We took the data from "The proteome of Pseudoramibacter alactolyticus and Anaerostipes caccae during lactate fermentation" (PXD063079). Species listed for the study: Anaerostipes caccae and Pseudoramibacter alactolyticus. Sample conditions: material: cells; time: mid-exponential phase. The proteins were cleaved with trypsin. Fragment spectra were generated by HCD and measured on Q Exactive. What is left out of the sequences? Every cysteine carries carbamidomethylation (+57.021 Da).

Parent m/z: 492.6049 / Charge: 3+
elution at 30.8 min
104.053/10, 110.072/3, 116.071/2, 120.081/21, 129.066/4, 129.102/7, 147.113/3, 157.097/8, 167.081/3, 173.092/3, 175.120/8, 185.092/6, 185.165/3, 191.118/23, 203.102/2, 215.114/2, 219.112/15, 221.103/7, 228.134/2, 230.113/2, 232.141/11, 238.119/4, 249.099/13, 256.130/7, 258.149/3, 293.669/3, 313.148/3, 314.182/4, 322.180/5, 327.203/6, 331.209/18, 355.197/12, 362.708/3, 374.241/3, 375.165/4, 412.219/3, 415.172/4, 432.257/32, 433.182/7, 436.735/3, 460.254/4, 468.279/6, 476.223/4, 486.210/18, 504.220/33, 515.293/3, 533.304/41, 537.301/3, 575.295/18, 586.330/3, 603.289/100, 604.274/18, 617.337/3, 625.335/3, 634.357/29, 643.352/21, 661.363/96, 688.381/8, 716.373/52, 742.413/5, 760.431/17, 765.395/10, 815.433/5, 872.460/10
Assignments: imm H = 110.072 | int GA = 129.066 | int VG-28 = 129.102 | int VG = 157.097 | int PS-18 = 167.081 | int AT = 173.092 | y1 = 175.120 | int PS = 185.092 | int TT = 203.102 | y2-17 = 215.114 | a2 = 221.103 | int VGA = 228.134 | int GAT = 230.113 | y2 = 232.141 | int PSA-18 = 238.119 | b2 = 249.099 | int PSA = 256.130 | y5-18^2 = 258.149 | y6-18^2 = 293.669 | y3-17 = 314.182 | y7-18^2 = 322.180 | y3 = 331.209 | int PSAV = 355.197 | b4-18 = 415.172 | y4 = 432.257 | b4 = 433.182 | b9^2 = 436.735 | int PSAVL = 468.279 | a5 = 476.223 | b5-18 = 486.210 | b5 = 504.220 | y5-18 = 515.293 | y5 = 533.304 | a6 = 575.295 | y6-18 = 586.330 | b6 = 603.289 | y7-18 = 643.352 | y7 = 661.363 | a7 = 688.381 | b7 = 716.373 | y8 = 760.431 | b9 = 872.460
Top hit: (pyro)-QHPSAVLVGATTVGR
Confidence: 0.99
Modifications: cyclisation to pyroglutamate on the N-terminus; Chemical formula: C64H106N20O20; Monoisotopic mass: 1474.7892 Da; Intensity explained: 77%; Bonds covered: 12 of 14; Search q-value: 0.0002; Species: Anaerostipes caccae; Order not fixed by the main ion series: Q1-H2, P3-S4